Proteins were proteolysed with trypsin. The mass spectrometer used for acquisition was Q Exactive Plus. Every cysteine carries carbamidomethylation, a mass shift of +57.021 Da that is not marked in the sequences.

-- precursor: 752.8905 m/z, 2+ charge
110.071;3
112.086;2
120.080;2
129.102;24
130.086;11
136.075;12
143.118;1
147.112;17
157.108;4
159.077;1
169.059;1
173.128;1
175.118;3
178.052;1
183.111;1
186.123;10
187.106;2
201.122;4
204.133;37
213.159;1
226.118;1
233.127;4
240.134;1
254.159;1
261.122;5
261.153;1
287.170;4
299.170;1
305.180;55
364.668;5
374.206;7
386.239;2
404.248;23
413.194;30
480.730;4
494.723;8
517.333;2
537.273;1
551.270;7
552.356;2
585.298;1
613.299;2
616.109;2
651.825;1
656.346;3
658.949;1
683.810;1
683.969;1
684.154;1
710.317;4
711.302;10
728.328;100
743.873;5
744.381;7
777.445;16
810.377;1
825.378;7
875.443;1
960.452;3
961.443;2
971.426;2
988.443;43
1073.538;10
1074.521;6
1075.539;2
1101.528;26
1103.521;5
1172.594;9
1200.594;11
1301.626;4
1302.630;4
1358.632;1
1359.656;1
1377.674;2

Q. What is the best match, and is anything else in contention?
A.
  RPSSNADPYIVTGK: 99%

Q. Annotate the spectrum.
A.
- imm(R-NH3), 112.086
- y1-H2O, 129.102
- y1-NH3, 130.086
- imm(Y), 136.075
- y1, 147.112
- int(TG), 159.077
- int(VT-CO), 173.128
- int(VT-H2O), 183.111
- y2-H2O, 186.123
- y2-NH3, 187.106
- int(VT), 201.122
- y2, 204.133
- int(IV), 213.159
- int(PY-CO), 233.127
- b2, 254.159
- int(PY), 261.122
- y3-H2O, 287.170
- y3, 305.180
- b7 2+, 364.668
- int(PYI), 374.206
- y4-H2O, 386.239
- y4, 404.248
- b8 2+, 413.194
- b9 2+, 494.723
- y5, 517.333
- b10 2+, 551.270
- b6, 613.299
- b7-H2O, 710.317
- b7-NH3, 711.302
- b7, 728.328
- prec-NH3 2+, 744.381
- y7, 777.445
- b8, 825.378
- y8-NH3, 875.443
- a9, 960.452
- b9-NH3, 971.426
- b9, 988.443
- a10, 1073.538
- b10, 1101.528
- a11, 1172.594
- b11, 1200.594